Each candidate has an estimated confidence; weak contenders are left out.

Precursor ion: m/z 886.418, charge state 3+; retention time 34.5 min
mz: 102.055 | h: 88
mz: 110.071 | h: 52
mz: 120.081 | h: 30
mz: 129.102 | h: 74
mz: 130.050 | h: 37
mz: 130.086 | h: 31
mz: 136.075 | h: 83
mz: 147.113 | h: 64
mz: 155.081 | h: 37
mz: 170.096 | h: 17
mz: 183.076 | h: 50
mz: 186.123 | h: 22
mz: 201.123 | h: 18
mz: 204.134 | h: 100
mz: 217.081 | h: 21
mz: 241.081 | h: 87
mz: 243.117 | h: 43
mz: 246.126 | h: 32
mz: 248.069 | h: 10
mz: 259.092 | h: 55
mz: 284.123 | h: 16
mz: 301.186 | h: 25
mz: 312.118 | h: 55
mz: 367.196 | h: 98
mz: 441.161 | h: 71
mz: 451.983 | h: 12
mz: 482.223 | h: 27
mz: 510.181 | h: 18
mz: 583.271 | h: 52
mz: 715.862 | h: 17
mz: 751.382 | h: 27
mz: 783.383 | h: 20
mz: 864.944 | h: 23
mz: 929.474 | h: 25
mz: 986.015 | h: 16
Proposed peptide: [-17.0265]-QAEESC[+57.0215]LQNLASRYLQTVTDYGK
Estimated confidence: very strong
Molecular formula: C113H177N31O41S
Intensity explained: 80%
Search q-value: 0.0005
Source protein: Apolipoprotein A-II (APOA2, P83704)
Position in protein: 1-23
Taxon: Equus caballus
Observed mass: 2656.232 Da
Annotation:
mz: 102.055 | h: 88 | assignment: imm(E)
mz: 110.071 | h: 52 | assignment: none
mz: 120.081 | h: 30 | assignment: none
mz: 129.102 | h: 74 | assignment: y(1)-H2O
mz: 130.050 | h: 37 | assignment: none
mz: 130.086 | h: 31 | assignment: y(1)-NH3
mz: 136.075 | h: 83 | assignment: imm(Y)
mz: 147.113 | h: 64 | assignment: y(1)
mz: 155.081 | h: 37 | assignment: a(2)
mz: 170.096 | h: 17 | assignment: none
mz: 183.076 | h: 50 | assignment: b(2)
mz: 186.123 | h: 22 | assignment: y(2)-H2O
mz: 201.123 | h: 18 | assignment: internal-TV
mz: 204.134 | h: 100 | assignment: y(2)
mz: 217.081 | h: 21 | assignment: internal-ES
mz: 241.081 | h: 87 | assignment: internal-EE-H2O
mz: 243.117 | h: 43 | assignment: none
mz: 246.126 | h: 32 | assignment: none
mz: 248.069 | h: 10 | assignment: internal-SC[+57.0215]
mz: 259.092 | h: 55 | assignment: internal-EE
mz: 284.123 | h: 16 | assignment: a(3)
mz: 301.186 | h: 25 | assignment: none
mz: 312.118 | h: 55 | assignment: b(3)
mz: 367.196 | h: 98 | assignment: y(3)
mz: 441.161 | h: 71 | assignment: b(4)
mz: 451.983 | h: 12 | assignment: none
mz: 482.223 | h: 27 | assignment: y(4)
mz: 510.181 | h: 18 | assignment: b(5)-H2O
mz: 583.271 | h: 52 | assignment: y(5)
mz: 715.862 | h: 17 | assignment: y(12)++
mz: 751.382 | h: 27 | assignment: y(13)++
mz: 783.383 | h: 20 | assignment: y(7)
mz: 864.944 | h: 23 | assignment: y(15)++
mz: 929.474 | h: 25 | assignment: none
mz: 986.015 | h: 16 | assignment: none

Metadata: Sampled organism(s): Equus caballus. Conditions of this sample: material: synovial fluid; extract: ProteoMiner depleted. For digestion, trypsin was used. For these measurements the instrument was Q Exactive.